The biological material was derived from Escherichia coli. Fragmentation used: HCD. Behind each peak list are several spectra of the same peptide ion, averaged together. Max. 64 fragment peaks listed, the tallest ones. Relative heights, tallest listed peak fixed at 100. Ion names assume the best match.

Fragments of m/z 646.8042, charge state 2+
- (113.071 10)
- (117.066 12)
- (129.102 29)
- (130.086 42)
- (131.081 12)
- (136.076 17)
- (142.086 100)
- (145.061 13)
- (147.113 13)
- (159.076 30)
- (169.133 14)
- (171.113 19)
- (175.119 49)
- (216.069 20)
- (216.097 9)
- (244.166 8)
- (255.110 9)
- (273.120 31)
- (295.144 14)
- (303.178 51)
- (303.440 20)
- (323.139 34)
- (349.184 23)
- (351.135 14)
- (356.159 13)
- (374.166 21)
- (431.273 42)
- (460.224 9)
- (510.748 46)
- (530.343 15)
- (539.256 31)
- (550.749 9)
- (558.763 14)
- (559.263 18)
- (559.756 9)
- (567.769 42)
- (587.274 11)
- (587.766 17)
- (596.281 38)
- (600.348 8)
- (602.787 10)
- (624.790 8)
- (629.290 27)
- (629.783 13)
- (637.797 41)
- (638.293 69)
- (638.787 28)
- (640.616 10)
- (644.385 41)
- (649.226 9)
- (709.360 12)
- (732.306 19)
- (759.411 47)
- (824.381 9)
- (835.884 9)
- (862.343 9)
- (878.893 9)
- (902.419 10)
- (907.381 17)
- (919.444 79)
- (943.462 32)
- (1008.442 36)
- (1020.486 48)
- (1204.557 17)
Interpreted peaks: 175.119 is y1 +R, 303.178 is y2 +Q, 431.273 is y3 +K, 530.343 is y4 +V, 644.385 is y5 +N, 759.411 is y6 +D, 919.444 is y7 +C[+57.0215], 460.224 is y7 2+, 1020.486 is y8 +T, 510.748 is y8 2+, 567.769 is y9 2+ +N, 596.281 is y10 2+ +G, 159.076 is b2 +TG, 273.120 is b3 +N, 374.166 is b4 +T, 649.226 is b6 +C[+57.0215]D, 862.343 is b8 +NV, 902.419 is y7-NH3, 558.763 is y9-H2O 2+, 587.274 is y10-H2O 2+, 587.766 is y10-NH3 2+, 255.110 is b3-H2O, 356.159 is b4-H2O, 550.749 is b10-H2O 2+, 131.081 is a2, 637.797 is precursor-H2O 2+, 638.293 is precursor-NH3 2+, 216.097 is internal NT, 559.263 is y9-H2O 2+ 13C, 559.756 is y9-H2O 2+ 13C2, 638.787 is precursor-NH3 2+ 13C
Possible identities:
- TGNTC[+57.0215]DNVKQR	99%
Matched intensity: 57%; Species: Escherichia coli; Residues the ladder does not order: none